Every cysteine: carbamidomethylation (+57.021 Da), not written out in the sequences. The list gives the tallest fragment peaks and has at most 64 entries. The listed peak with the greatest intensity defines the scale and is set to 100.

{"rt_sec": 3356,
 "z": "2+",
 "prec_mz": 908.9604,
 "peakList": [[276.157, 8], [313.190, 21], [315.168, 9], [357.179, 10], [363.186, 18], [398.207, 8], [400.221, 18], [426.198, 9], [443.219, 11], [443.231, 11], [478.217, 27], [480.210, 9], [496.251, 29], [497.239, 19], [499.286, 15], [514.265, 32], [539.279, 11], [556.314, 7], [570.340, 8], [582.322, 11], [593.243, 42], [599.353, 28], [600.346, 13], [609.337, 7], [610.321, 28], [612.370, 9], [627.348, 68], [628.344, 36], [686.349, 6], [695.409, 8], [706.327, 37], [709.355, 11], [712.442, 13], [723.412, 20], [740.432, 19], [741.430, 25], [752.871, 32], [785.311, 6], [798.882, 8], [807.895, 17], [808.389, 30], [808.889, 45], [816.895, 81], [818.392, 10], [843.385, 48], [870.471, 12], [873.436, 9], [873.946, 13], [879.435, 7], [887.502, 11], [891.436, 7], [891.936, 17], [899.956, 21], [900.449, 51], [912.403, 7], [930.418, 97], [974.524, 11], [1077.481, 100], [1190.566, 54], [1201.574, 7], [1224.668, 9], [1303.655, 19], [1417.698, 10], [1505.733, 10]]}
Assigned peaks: 276.157 [y2] | 363.186 [y3] | 478.217 [y4] | 593.243 [y5] | 706.327 [y6] | 843.385 [y7] | 930.418 [y8] | 1077.481 [y9] | 1190.566 [y10] | 1303.655 [y11] | 1417.698 [y12] | 709.355 [y12++] | 752.871 [y13++] | 816.895 [y14++] | 873.436 [y15++] | 313.190 [b3] | 400.221 [b4] | 514.265 [b5] | 627.348 [b6] | 740.432 [b7] | 887.502 [b8] | 974.524 [b9] | 1224.668 [b11] | 912.403 [y8-H2O] | 807.895 [y14-H2O++] | 808.389 [y14-NH3++] | 496.251 [b5-H2O] | 497.239 [b5-NH3] | 609.337 [b6-H2O] | 610.321 [b6-NH3] | 723.412 [b7-NH3] | 870.471 [b8-NH3] | 599.353 [a6] | 712.442 [a7] | 899.956 [prec-H2O++] | 900.449 [prec-NH3++] | 315.168 [SNL internal] | 808.889 [y14-NH3++ 13C]
What it could be: {"AIQSNLLFSHLDDSEK": "99%"}
Modifications: none | Theoretical neutral mass: 1815.9003 Da | Matched intensity: 79% | Cleavages seen: 14 of 15 | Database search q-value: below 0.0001 | Precursor neutral mass: 1815.906 Da

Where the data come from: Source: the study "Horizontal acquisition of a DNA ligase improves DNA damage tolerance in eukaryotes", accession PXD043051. Species: Adineta vaga. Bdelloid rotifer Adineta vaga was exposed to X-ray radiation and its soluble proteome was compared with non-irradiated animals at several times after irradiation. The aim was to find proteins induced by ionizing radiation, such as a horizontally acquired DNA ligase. Recorded for this sample: material: whole animal soluble protein extract. Digestion protease: trypsin. What were the spectra measured on? timsTOF Pro.